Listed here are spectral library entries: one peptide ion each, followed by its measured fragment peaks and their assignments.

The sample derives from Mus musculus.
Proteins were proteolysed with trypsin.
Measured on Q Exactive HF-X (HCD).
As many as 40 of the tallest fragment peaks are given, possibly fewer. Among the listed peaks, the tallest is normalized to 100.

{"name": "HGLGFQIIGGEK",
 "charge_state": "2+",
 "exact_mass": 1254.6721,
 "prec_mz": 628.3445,
 "mz": [101.072, 102.055, 104.054, 110.072, 120.081, 129.103, 130.087, 136.076, 143.119, 147.113, 159.092, 169.097, 173.128, 183.149, 195.089, 201.124, 211.144, 226.119, 235.119, 244.167, 260.196, 282.183, 301.188, 302.816, 351.203, 363.213, 369.213, 390.198, 428.287, 462.247, 482.298, 503.285, 608.385, 737.455, 755.895, 820.414, 871.927, 885.939, 948.517, 1118.611],
 "abundance": [8, 7, 12, 55, 20, 78, 15, 16, 9, 26, 7, 16, 21, 15, 22, 11, 7, 7, 7, 8, 11, 17, 7, 8, 6, 7, 14, 13, 100, 7, 6, 6, 9, 8, 15, 27, 9, 6, 8, 8],
 "ion": ["imm. Q", "imm. E", "", "imm. H", "imm. F", "y1-H2O", "y1-NH3", "", "", "y1", "", "", "", "", "b2", "", "", "", "", "", "", "", "", "", "", "", "", "y4", "", "", "", "y5", "", "", "", "", "", "", "y9", "y11"]}
Confidence: 0.99

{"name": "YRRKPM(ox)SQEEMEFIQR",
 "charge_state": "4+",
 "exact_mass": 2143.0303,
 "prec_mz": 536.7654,
 "mz": [149.045, 167.055, 175.119, 221.084, 223.063, 239.095, 260.197, 281.051, 286.150, 299.061, 303.177, 344.976, 359.028, 415.036, 416.261, 503.108, 504.107, 524.874, 525.077, 532.280, 563.330, 564.796, 596.799, 615.322, 629.321, 647.318, 661.318, 671.830, 672.889, 674.360, 692.371, 694.824, 726.840, 747.327, 759.357, 772.434, 791.362, 812.490, 823.414, 925.568],
 "abundance": [11, 12, 4, 3, 5, 8, 3, 17, 3, 100, 9, 5, 13, 34, 10, 10, 11, 6, 5, 3, 21, 3, 7, 3, 12, 3, 22, 3, 4, 4, 13, 3, 6, 5, 5, 3, 7, 3, 4, 3],
 "ion": ["", "", "y1", "", "", "", "", "", "y2-NH3", "", "y2", "", "", "", "y3", "", "", "", "", "b8^2", "y4", "", "b9^2", "", "", "", "b10^2", "", "", "y5-H2O", "y5", "", "b11^2", "", "", "", "b12^2", "", "y6", ""]}
Confidence: 0.99